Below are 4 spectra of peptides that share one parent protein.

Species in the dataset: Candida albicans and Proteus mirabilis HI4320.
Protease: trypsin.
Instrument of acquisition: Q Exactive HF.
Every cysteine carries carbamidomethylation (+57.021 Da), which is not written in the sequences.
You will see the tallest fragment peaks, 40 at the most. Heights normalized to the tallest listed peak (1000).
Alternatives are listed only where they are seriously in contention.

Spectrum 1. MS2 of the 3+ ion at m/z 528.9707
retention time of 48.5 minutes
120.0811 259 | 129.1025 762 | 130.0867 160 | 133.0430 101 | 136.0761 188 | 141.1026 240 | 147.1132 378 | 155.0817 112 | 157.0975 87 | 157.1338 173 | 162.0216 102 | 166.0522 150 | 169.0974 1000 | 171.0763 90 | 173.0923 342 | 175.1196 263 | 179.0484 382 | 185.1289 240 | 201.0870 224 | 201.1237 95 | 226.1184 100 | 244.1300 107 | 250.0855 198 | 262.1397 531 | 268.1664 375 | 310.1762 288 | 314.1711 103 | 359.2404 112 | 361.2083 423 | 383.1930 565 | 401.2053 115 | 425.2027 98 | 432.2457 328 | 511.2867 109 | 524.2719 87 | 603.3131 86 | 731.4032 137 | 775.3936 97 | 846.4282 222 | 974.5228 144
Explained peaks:
175.1196 y1 +R
359.2404 y3 +LA
603.3131 y5 +ED
731.4032 y6 +K
846.4282 y7 +D
974.5228 y8 +K
201.0870 b2 +AE
314.1711 b3 +L
173.0923 a2
Likeliest peptide: AELALIKDKEDLAR
ID confidence: 99%

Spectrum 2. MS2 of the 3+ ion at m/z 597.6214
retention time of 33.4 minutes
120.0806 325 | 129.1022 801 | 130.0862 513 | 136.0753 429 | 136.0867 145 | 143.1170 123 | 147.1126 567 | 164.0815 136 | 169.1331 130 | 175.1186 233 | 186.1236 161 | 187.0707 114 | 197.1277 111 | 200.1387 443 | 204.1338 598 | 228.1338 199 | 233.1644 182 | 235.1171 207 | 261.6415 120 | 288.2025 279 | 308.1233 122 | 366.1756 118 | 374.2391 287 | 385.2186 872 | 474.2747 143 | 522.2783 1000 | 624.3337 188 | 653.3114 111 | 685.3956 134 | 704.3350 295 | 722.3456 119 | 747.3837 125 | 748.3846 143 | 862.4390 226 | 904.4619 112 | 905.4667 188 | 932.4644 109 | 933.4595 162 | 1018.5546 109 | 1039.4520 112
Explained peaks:
147.1126 y1 +K
204.1338 y2 +G
374.2391 y4 +GL
624.3337 y6 +SY
385.2186 b3 +RID
522.2783 b4 +H
261.6415 b4^2
653.3114 b5 +M
1039.4520 b9
129.1022 y1-H2O
130.0862 y1-NH3
186.1236 y2-H2O
187.0707 internal EG
228.1338 internal GLG
308.1233 internal SYG
366.1756 internal IDH
136.0753 immonium Y
Likeliest peptide: RIDHMEGEAQSYGLGK
ID confidence: 99%

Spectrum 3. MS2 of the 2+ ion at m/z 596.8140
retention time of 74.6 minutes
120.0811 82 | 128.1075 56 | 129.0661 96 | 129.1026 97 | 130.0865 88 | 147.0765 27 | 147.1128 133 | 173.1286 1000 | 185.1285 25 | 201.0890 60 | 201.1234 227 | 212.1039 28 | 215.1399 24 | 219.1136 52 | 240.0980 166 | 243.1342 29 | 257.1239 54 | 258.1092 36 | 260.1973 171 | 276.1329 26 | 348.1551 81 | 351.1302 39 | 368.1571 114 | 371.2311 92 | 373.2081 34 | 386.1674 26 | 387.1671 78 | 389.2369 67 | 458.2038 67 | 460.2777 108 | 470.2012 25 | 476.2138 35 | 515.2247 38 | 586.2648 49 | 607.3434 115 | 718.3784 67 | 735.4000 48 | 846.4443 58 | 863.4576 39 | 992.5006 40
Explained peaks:
147.1128 y1 +K
260.1973 y2 +L
389.2369 y3 +E
460.2777 y4 +A
607.3434 y5 +F
735.4000 y6 +Q
863.4576 y7 +Q
992.5006 y8 +E
201.1234 b2 +SL
129.1026 y1-H2O
130.0865 y1-NH3
371.2311 y3-H2O
718.3784 y6-NH3
846.4443 y7-NH3
173.1286 a2
215.1399 internal LE-CO
219.1136 internal FA
240.0980 internal EQ-H2O
243.1342 internal LE
257.1239 internal QQ
258.1092 internal EQ
276.1329 internal QF
348.1551 internal FAE
368.1571 internal EQQ-H2O
386.1674 internal EQQ
476.2138 internal QFAE
120.0811 immonium F
Likeliest peptide: SLEQQFAELK
ID confidence: 99%

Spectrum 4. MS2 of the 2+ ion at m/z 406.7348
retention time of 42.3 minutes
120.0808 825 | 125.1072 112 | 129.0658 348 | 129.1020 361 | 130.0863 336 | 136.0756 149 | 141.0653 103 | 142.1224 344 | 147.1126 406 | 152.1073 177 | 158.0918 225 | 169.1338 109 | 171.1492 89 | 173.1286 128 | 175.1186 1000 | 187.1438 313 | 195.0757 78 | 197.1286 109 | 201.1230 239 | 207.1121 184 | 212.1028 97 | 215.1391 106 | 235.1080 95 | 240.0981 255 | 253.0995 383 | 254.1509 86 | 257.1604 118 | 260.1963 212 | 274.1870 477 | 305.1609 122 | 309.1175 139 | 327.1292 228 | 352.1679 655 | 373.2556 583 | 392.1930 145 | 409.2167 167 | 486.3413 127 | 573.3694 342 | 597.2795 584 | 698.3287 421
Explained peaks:
175.1186 y1 +R
274.1870 y2 +V
373.2556 y3 +V
486.3413 y4 +L
573.3694 y5 +S
240.0981 b2 +(-17.03)-QQ
327.1292 b3 +S
158.0918 y1-NH3
257.1604 y2-NH3
309.1175 b3-H2O
212.1028 a2
Likeliest peptide: (-17.03)-QQSLVVR
ID confidence: 99%

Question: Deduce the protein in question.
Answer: Phage shock protein A (pspA, B4EWK6, Proteus mirabilis).

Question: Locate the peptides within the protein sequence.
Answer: AELALIKDKEDLAR (75-88), QQSLVVR (136-142), RIDHMEGEAQSYGLGK (174-189), SLEQQFAELK (192-201).

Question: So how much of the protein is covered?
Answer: The coverage comes to 47 of 222 residues, or 21%.